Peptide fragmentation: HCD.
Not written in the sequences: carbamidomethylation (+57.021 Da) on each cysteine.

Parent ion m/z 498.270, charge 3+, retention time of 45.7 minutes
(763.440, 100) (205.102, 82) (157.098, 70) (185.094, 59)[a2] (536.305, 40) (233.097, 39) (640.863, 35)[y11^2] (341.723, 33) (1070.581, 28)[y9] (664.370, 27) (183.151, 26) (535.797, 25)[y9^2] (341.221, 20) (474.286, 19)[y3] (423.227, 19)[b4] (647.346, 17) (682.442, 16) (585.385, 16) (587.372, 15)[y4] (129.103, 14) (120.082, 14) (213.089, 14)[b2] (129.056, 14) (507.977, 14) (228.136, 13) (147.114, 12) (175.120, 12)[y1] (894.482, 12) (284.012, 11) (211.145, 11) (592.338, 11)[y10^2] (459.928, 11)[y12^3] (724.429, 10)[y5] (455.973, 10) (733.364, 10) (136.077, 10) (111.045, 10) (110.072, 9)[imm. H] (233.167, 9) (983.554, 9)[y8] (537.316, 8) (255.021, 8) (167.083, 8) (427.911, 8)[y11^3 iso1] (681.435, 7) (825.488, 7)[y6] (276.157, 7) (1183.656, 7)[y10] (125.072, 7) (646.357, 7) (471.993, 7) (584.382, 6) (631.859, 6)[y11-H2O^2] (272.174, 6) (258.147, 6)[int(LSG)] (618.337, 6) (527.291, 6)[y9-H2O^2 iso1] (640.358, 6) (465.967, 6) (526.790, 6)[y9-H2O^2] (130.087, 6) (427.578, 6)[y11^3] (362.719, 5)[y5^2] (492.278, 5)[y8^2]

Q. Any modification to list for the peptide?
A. No.

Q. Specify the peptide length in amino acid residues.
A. Length: 13 residues.

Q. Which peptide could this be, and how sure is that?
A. DPPLSGTTHIWIR (very strong)